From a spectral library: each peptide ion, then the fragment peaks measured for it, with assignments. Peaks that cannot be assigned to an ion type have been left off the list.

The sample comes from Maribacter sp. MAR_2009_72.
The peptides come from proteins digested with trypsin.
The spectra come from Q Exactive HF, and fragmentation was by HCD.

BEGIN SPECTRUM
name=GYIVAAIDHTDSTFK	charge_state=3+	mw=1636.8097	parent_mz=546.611
 Product m/z      rel_int   annotation
     120.081           47   immonium F
     129.102           87       y1-H2O
     130.086           20       y1-NH3
     136.076           85   immonium Y
     143.081            8  AA internal
     143.118           15 VA-CO internal
     147.113           37           y1
     171.113           23  VA internal
     185.165           34 IV-CO internal
     193.097          100           a2
     213.160           16  IV internal
     221.092           39           b2
     242.150           17 VAA internal
     284.196            9 IVA internal
     294.181           13           y2
     334.176           17           b3
     418.199           10        y7 2+
     475.713           12        y8 2+
     482.262           19           y4
     532.255           11        y9 2+
     567.774           23       y10 2+
     594.293           16   y11-H2O 2+
     603.293           46       y11 2+
     652.827           24       y12 2+
     653.332           25  y12 2+ iso1
     698.335           16           y6
     709.371            8       y13 2+
     835.388           19           y7
     950.421           34           y8
    1063.505           12           y9
    1134.542           14          y10
    1205.579           18          y11
END SPECTRUM
Chance of being right: 99%

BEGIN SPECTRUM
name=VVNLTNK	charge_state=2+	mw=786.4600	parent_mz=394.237
 Product m/z      rel_int   annotation
      72.081          100   immonium V
      74.060            9   immonium T
      84.081           18 immonium K-NH3
      86.097           35 immonium L/I
      87.055            2   immonium N
     101.107            2   immonium K
     129.102           25       y1-H2O
     130.086            7       y1-NH3
     147.112           15           y1
     171.149           71           a2
     199.144           18           b2
     200.139            6 NL-CO internal
     216.096            2  TN internal
     228.134            5  NL internal
     244.129            4       y2-NH3
     261.155           12           y2
     313.187            3           b3
     329.180            2 NLT internal
     345.175            3       y3-NH3
     362.204           15           y3
     475.292            4           y4
     571.317            2       y5-H2O
     572.306            5       y5-NH3
     589.328           21           y5
     688.401            3           y6
END SPECTRUM
Chance of being right: 99%